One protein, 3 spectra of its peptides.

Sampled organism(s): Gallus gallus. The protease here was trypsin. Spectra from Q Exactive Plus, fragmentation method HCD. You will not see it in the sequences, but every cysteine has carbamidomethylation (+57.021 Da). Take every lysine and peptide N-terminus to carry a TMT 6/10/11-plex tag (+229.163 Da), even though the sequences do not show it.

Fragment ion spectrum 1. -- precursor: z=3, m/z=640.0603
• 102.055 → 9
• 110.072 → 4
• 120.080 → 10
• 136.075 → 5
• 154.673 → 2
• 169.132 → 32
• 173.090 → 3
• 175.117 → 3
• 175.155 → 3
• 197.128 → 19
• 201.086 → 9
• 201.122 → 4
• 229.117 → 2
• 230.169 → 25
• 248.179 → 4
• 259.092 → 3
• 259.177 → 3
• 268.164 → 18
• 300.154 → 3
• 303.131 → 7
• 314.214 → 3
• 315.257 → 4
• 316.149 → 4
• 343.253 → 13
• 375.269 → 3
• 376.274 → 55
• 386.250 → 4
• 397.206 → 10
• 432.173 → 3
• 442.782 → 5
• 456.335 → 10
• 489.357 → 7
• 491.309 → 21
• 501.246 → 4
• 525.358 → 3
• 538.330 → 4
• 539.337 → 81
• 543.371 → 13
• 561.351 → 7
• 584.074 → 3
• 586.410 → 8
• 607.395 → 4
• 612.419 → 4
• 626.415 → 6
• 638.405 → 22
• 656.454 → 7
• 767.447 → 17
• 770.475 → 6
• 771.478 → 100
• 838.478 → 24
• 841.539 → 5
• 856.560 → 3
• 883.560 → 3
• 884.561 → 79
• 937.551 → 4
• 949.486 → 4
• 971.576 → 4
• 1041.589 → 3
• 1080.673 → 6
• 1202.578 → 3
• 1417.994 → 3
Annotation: 102.055 is Imm-E, 136.075 is Imm-Y, 169.132 is int PV-CO, 173.090 is int AE-CO, 197.128 is int PV, 201.086 is int AE, 201.122 is int IS, 229.117 is int LD, 230.169 is intact tag, 268.164 is int PVA, 300.154 is int VAE, 315.257 is a1, 316.149 is int SLD, 343.253 is b1, 376.274 is y1, 397.206 is int PVAE, 456.335 is b2, 525.358 is b3-H2O, 539.337 is y2, 543.371 is b3, 638.405 is y3, 656.454 is b4, 767.447 is y4, 771.478 is b5, 838.478 is y5, 884.561 is b6, 937.551 is y6, 1080.673 is b8
What it could be:
#1 IISLDLPVAEVYK (confidence 0.99)

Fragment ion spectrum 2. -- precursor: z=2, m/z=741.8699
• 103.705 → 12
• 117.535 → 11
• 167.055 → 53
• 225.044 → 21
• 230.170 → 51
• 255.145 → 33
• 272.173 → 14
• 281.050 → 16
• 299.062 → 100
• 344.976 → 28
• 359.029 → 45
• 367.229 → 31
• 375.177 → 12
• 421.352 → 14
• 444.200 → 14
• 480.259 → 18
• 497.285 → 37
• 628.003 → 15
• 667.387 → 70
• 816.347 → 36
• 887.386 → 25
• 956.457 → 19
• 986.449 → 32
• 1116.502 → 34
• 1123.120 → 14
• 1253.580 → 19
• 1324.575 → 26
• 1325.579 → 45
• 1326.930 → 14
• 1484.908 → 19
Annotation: 230.170 is intact tag, 255.145 is y2-NH3, 272.173 is y2, 367.229 is b1, 444.200 is b6²⁺, 480.259 is y4-NH3, 497.285 is y4, 667.387 is y6, 816.347 is b5, 887.386 is b6, 986.449 is b7, 1116.502 is y10
What it could be:
#1 HCSSDAVPQPR (confidence 0.99)

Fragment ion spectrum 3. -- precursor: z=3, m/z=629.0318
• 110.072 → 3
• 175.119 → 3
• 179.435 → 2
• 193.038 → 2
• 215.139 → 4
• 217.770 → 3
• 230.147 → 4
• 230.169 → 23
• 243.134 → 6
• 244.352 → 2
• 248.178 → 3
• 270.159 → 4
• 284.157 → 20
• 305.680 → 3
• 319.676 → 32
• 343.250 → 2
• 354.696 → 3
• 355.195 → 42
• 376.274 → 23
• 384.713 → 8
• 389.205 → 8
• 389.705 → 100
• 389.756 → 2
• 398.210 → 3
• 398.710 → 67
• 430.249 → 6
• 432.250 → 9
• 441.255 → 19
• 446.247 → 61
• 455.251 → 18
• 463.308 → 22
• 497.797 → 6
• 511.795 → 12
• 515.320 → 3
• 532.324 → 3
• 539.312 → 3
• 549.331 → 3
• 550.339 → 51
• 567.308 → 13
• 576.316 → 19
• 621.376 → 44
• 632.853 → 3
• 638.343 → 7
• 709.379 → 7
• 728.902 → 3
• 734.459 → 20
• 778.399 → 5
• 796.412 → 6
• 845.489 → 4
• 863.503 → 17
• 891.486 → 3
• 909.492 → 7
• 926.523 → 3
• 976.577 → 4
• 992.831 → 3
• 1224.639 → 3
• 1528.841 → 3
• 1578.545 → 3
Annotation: 110.072 is Imm-H, 215.139 is int IE-CO, 230.169 is intact tag, 243.134 is int IE, 284.157 is b3²⁺, 319.676 is b4²⁺, 355.195 is b5²⁺, 376.274 is y1, 389.705 is b6-H2O²⁺, 398.710 is b6²⁺, 430.249 is b2, 432.250 is y6²⁺, 446.247 is b7-H2O²⁺, 455.251 is b7²⁺, 463.308 is y2, 511.795 is b8²⁺, 532.324 is y3-H2O, 539.312 is a3, 550.339 is y3, 567.308 is b3, 576.316 is b9²⁺, 621.376 is y4, 632.853 is b10²⁺, 638.343 is b4, 709.379 is b5, 734.459 is y5, 778.399 is b6-H2O, 796.412 is b6, 845.489 is y6-H2O, 863.503 is y6, 891.486 is b7-H2O, 909.492 is b7, 976.577 is y7
What it could be:
#1 AEHAASLIELASSK (confidence 0.99)

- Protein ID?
  Ubiquitin protein ligase E3 component n-recognin 4 (UBR4, A0A8V0ZKZ2).